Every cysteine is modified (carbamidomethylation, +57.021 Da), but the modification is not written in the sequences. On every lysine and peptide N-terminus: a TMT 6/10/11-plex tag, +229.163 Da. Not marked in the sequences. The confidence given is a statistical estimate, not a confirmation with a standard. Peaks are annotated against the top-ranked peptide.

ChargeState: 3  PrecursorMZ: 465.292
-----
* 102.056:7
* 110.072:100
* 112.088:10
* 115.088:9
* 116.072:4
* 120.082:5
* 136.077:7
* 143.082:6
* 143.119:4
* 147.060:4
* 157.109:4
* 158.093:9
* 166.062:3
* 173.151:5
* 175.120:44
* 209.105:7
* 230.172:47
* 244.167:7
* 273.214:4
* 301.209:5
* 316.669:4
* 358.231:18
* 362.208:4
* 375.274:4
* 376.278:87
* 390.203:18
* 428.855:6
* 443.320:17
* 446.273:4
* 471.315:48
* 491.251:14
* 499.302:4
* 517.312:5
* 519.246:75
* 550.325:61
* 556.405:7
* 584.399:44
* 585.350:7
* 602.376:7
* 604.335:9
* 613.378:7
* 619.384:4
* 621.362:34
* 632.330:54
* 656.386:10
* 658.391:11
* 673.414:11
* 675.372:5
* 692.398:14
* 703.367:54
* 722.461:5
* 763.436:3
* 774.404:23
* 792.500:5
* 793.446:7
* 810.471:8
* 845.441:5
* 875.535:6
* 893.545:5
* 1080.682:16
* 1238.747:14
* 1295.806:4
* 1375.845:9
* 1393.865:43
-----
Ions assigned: {"immonium H": 110.072, "immonium R-NH3": 112.088, "y1-H2O": 157.109, "y1-NH3": 158.093, "y1": 175.120, "tag ion": 230.172, "a1": 273.214, "b1": 301.209, "b2": 358.231, "a3": 443.320, "b3": 471.315, "a4": 556.405, "b4": 584.399, "y5-NH3": 585.350, "y5": 602.376, "y6-NH3": 656.386, "y6": 673.414, "b6": 792.500, "y7-NH3": 793.446, "y7": 810.471, "b7-H2O": 875.535, "b7": 893.545, "precursor": 1393.865}
Interpretation: AGIIHATIGRR 0.99
PTMs: only the fixed ones; Elemental formula: C58[13C]4H109N20[15N]O15; Calculated monoisotopic mass: 1392.8517 Da; Matched intensity: 43%; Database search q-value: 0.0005; Neutral mass: 1392.854 Da; Order not fixed by the main ion series: I8-R10

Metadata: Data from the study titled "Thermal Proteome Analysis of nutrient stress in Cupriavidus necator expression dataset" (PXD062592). This sample is of Cupriavidus necator H16 origin. Experimental condition: strain: H16; material: cells. Digestion enzyme: trypsin. For these measurements the instrument was Q Exactive. Peaks come from MaxQuant's processed lists, in which most multiply charged fragments are given as 1+.